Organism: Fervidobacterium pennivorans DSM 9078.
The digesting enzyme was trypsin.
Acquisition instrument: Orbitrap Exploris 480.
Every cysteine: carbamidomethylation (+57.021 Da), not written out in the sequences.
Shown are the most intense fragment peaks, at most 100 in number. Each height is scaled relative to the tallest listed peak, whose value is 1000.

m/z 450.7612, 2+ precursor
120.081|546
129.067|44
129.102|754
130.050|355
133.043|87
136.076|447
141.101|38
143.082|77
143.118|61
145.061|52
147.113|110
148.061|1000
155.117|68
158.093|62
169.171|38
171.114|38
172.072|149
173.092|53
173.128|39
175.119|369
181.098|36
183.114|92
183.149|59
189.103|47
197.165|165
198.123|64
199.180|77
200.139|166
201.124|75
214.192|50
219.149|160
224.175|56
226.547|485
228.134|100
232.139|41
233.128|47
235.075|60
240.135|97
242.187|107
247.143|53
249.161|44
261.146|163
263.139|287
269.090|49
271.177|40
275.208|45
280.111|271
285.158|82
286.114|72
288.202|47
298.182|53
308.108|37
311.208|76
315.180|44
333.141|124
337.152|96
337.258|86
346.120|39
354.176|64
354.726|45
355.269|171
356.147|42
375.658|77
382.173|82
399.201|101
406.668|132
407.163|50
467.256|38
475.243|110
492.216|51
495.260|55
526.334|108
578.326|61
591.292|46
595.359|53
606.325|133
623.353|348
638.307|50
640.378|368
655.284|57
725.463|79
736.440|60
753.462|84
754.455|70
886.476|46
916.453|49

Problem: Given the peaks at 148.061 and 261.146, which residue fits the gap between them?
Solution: The separation is 113.085, consistent with leucine or isoleucine (L/I) at residue mass 113.084.

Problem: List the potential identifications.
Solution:
  KLLNGNLE: probable

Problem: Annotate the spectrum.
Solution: 130.050: y1-H2O | 148.061: y1 | 214.192: a2 | 224.175: b2-H2O | 242.187: b2 | 261.146: y2 | 285.158: internal LNG | 286.114: internal NGN | 337.258: b3-H2O | 355.269: b3 | 399.201: internal LNGN | 526.334: b5 | 623.353: b6-NH3 | 640.378: b6 | 725.463: a7 | 736.440: b7-NH3 | 753.462: b7

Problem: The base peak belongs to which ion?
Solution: The peak at m/z 148.061 belongs to y1, i.e. the last residue (E), charge 1+.

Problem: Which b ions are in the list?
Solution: b2, b3, b5, b6 and b7.